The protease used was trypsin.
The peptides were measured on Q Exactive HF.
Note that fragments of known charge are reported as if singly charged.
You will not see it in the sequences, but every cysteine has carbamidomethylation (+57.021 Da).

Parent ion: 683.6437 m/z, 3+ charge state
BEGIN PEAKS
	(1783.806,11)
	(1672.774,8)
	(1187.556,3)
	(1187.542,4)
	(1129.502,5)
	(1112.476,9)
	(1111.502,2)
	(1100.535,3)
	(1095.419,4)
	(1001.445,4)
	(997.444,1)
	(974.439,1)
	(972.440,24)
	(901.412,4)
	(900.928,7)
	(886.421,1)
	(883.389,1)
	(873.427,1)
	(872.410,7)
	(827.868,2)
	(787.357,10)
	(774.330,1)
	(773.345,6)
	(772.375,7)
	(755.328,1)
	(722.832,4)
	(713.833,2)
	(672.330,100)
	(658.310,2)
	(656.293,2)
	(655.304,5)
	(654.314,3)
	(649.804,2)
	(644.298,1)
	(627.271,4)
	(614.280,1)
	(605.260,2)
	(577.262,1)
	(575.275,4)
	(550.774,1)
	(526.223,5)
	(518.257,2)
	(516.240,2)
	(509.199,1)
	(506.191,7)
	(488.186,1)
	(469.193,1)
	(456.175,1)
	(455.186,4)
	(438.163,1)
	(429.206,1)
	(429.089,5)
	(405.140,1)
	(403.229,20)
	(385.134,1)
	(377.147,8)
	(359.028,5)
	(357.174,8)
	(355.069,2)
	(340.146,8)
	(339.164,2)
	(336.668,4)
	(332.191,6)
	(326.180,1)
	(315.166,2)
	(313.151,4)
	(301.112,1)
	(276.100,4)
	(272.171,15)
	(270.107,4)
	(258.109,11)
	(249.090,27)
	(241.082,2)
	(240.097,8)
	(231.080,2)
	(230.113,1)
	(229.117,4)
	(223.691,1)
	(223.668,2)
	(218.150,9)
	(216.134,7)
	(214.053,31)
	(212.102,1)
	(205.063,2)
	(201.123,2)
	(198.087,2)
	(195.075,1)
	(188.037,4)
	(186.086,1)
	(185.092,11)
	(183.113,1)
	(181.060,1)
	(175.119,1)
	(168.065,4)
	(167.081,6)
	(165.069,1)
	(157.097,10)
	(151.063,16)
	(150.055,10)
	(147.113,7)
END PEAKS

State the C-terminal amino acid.
K = lysine.

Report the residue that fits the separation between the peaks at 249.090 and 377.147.
For a gap of 128.057, the match is glutamine (Q), with residue mass 128.059.

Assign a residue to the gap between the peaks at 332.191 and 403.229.
The match is alanine (A): gap 71.038, residue mass 71.037.

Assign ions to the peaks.
- 147.113: y1
- 218.150: y2
- 332.191: y3
- 403.229: y4
- 518.257: y5
- 575.275: y6
- 672.330: y7
- 336.668: y7++
- 787.357: y8
- 972.440: y10
- 1100.535: y11
- 550.774: y11++
- 1187.556: y12
- 658.310: y13++
- 722.832: y14++
- 772.375: y15++
- 1672.774: y16
- 900.928: y17++
- 974.439: y18++
- 249.090: b2
- 377.147: b3
- 506.191: b4
- 605.260: b5
- 201.123: y2-NH3
- 315.166: y3-NH3
- 654.314: y7-H2O
- 655.304: y7-NH3
- 649.804: y13-NH3++
- 713.833: y14-H2O++
- 1783.806: y17-NH3
- 185.092: b2-CH4SO
- 231.080: b2-H2O
- 313.151: b3-CH4SO
- 488.186: b4-H2O
- 577.262: a5
- 186.086: int(GQ)
- 216.134: int(SK)
- 229.117: int(EV)
- 230.113: int(QE-CO)
- 240.097: int(QE-H2O)
- 258.109: int(QE)
- 270.107: int(DPG)
- 276.100: int(M(ox)Q)
- 301.112: int(GQD)
- 339.164: int(QEV-H2O)
- 357.174: int(QEV)
- 385.134: int(DPGD)
- 405.140: int(M(ox)QE)
- 429.206: int(KGQD)
- 455.186: int(PGDAN)
- 526.223: int(PGDANA)

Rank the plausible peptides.
TM(ox)QEVEQSKGQDPGDANAK
Estimated confidence: 99%
Alternatives: none close

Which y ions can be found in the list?
y1, y2, y3, y4, y5, y6, y7, y8, y10, y11, y12, y13, y14, y15, y16, y17 and y18.

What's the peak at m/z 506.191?
The ion b4 accounts for m/z 506.191: the first 4 residues (TMQE), charge 1+.

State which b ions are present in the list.
b2, b3, b4 and b5.